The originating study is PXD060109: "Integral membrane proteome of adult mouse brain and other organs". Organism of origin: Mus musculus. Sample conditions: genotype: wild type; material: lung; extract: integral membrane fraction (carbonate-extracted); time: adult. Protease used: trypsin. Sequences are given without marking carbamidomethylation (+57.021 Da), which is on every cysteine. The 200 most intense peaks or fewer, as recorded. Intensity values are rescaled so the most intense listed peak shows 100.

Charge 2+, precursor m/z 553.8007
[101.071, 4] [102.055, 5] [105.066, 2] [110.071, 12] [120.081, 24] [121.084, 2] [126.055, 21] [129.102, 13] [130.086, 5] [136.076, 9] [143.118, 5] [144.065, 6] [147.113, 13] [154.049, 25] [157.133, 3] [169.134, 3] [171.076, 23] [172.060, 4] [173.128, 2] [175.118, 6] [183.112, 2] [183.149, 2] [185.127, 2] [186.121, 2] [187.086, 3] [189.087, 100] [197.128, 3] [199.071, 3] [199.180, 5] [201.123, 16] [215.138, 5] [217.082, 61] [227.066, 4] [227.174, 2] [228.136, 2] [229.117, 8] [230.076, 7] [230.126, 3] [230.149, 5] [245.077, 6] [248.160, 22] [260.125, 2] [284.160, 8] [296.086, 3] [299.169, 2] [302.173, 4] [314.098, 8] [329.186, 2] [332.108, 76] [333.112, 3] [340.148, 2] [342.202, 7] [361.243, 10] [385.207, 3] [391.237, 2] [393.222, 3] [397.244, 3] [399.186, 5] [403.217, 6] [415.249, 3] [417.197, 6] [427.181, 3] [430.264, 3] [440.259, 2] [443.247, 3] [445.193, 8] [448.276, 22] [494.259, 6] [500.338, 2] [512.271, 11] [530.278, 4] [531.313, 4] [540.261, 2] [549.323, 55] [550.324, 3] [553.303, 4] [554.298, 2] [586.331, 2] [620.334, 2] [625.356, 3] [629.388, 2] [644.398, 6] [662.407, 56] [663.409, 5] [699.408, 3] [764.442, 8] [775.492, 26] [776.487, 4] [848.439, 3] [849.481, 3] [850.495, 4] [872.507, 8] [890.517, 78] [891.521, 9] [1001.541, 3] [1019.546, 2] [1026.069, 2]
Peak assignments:
129.102,y1-H2O
130.086,y1-NH3
147.113,y1
173.128,internal SL-CO
183.112,internal SL-H2O
189.087,a2
197.128,internal LT-H2O
199.071,b2-H2O
199.180,internal LL-CO
201.123,internal SL
215.138,internal LT
217.082,b2
227.174,internal LL
229.117,internal DL
230.149,y2-H2O
245.077,internal Q[Deamidated]D
248.160,y2
284.160,internal LTS-H2O
302.173,internal LTS
314.098,b3-H2O
332.108,b3
333.112,b3 M+1
342.202,internal DLL
361.243,y3
403.217,internal TSLT
417.197,a4
427.181,b4-H2O
430.264,y4-H2O
443.247,internal DLLT
445.193,b4
448.276,y4
531.313,y5-H2O
540.261,b5-H2O
549.323,y5
550.324,y5 M+1
644.398,y6-H2O
662.407,y6
663.409,y6 M+1
775.492,y7
872.507,y8-H2O
890.517,y8
891.521,y8 M+1
1001.541,y9-H2O
Top hit: SQ[Deamidated]DLLTSLTK
Est. probability: 0.98
Molecular formula: C47H83N11O19
Precursor mass error: +0.2 ppm
Organism: Mus musculus
Precursor neutral mass: 1105.587 Da
Stretches of unproven order: S1-Q2